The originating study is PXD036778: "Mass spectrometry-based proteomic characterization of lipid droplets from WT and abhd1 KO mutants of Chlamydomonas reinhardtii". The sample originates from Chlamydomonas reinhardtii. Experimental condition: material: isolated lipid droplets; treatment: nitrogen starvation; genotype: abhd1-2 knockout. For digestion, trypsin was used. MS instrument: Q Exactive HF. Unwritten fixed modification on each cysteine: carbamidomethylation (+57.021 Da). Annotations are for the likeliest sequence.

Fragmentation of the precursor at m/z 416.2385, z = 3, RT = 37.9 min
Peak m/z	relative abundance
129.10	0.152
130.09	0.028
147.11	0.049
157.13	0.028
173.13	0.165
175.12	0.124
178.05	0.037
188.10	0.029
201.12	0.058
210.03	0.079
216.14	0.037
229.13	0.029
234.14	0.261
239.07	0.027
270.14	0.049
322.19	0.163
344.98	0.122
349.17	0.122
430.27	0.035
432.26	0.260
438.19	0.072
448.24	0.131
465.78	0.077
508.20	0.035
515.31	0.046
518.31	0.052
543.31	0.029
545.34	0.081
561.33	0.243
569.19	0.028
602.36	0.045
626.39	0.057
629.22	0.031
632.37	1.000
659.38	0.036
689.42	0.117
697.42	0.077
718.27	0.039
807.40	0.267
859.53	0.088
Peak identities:
y1 +K	147.11
y2 +S	234.14
y3 +D	349.17
y4 +V	448.24
y5 +L	561.33
y6 +K	689.42
y8 +GL	859.53
y8 2+	430.27
y9 2+ +A	465.78
y1-H2O	129.10
y1-NH3	130.09
y2-H2O	216.14
y5-H2O	543.31
a2	188.10
Best candidate: NTTAGLKLVDSK, 0.99
Modifications: none
Formula: C53H95N15O19
Calculated mass: 1245.6929 Da
Error: +0.6 ppm
Intensity explained: 32%
Source protein: Photosystem I reaction center subunit psaK, chloroplastic (PSAK, P14225)
Protein positions: 60-71
Measured neutral mass: 1245.694 Da
Order not shown by the fragments: N1-T3, G5-L6